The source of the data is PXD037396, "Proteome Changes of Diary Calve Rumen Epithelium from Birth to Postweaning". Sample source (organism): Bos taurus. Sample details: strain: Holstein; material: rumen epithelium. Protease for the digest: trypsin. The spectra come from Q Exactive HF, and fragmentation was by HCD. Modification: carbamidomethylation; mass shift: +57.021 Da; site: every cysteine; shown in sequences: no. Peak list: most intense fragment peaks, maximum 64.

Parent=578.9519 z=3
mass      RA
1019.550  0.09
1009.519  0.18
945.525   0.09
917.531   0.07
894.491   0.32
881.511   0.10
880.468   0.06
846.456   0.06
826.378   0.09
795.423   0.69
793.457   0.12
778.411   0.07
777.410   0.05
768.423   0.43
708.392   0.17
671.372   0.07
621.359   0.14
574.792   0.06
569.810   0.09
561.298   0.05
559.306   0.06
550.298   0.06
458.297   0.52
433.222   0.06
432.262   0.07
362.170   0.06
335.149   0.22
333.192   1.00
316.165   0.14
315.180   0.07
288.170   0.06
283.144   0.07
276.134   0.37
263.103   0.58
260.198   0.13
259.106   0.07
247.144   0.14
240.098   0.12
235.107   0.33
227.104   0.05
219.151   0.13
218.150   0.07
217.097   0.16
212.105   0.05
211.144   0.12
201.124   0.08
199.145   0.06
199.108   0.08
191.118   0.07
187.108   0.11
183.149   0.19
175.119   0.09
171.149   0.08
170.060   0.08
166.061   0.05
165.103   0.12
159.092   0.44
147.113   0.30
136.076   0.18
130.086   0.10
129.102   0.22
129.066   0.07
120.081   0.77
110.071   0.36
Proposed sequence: EQLDTHMELYSQLK - 90%
Formula: C75H119N19O26S
Precursor mass error: +2.6 ppm
Intensity explained: 14%
Protein's organism: Bos taurus
Neutral mass: 1733.834 Da
Labelled peaks:
imm H	110.071
y(1)-H2O	129.102
y(1)-NH3	130.086
imm Y	136.076
y(1)	147.113
b(2)-H2O	240.098
y(2)	260.198
y(9)++	574.792
y(7)	880.468